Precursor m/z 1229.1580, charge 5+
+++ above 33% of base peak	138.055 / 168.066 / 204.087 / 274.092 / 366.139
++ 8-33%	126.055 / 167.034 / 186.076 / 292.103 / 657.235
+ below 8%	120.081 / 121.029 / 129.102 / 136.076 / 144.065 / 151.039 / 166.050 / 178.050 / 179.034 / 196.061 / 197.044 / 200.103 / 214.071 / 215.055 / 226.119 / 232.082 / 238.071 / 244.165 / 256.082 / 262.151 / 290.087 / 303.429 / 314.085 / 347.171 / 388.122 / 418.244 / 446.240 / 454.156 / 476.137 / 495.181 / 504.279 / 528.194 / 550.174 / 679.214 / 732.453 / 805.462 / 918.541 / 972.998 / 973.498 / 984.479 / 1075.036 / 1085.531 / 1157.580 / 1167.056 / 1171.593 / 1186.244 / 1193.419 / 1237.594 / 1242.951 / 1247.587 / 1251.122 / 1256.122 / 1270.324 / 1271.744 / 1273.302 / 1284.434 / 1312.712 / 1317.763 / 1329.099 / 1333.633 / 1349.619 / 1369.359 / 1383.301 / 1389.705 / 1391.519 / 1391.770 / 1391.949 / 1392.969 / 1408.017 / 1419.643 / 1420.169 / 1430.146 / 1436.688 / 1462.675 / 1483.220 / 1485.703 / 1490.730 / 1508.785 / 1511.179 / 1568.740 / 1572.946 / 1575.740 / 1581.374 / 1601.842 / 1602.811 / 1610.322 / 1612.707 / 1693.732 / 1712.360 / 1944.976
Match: unassigned

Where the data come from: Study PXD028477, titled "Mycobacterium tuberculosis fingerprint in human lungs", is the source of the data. The study covers Homo sapiens and Mycobacterium tuberculosis H37Rv. Proof-of-concept study testing whether pulmonary tuberculosis can be diagnosed from exhaled breath condensate (EBC) by detecting Mycobacterium tuberculosis lipids, lipoarabinomannan and proteins. Label-free proteomics compared individual EBCs from smear-positive adult TB patients and culture- or smear-positive children with healthy adults, healthy children and adults with bacterial pneumonia, and followed some children during anti-TB treatment. Enzymatic digestion was performed using trypsin. MS used: Q Exactive HF-X.